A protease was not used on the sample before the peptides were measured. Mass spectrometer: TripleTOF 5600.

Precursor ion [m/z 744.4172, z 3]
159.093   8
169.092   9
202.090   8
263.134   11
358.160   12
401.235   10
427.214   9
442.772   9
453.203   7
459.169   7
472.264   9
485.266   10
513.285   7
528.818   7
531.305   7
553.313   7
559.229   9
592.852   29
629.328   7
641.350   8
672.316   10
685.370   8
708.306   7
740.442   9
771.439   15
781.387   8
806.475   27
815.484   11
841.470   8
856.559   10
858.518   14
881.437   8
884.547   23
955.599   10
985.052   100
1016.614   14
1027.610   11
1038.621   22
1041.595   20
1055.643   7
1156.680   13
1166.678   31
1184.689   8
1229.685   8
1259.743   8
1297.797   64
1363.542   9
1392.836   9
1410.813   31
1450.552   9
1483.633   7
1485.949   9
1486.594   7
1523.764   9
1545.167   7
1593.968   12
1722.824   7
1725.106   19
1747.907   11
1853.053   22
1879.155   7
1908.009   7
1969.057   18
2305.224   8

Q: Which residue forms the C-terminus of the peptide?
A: Methionine, symbol M.

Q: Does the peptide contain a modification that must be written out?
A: The answer is no.

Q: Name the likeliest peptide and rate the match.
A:
1. APPVRHLIATQLLSNLEDIM	99%

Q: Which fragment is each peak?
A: 263.134 -> y2 | 169.092 -> b2 | 771.439 -> b7 | 884.547 -> b8 | 442.772 -> b8++ | 955.599 -> b9 | 528.818 -> b10++ | 1184.689 -> b11 | 592.852 -> b11++ | 1297.797 -> b12 | 1410.813 -> b13 | 806.475 -> b15++ | 1969.057 -> b18 | 985.052 -> b18++ | 1041.595 -> b19++ | 641.350 -> b6-NH3 | 1038.621 -> b10-H2O | 1166.678 -> b11-H2O | 1392.836 -> b13-H2O | 740.442 -> b14-H2O++ | 1593.968 -> b15-H2O | 856.559 -> a8 | 1156.680 -> a11 | 358.160 -> int LED

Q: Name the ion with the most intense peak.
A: The ion b18++ gives the peak at m/z 985.052; it corresponds to the first 18 residues (APPVRHLIATQLLSNLED), charge 2+.

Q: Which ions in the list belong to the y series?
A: y2.

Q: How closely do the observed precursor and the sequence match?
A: The deviation from the calculated m/z of 744.4121 is +6.9 ppm.

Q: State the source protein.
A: Adhesion G protein-coupled receptor E5 (ADGRE5, P48960), residues 319 to 338.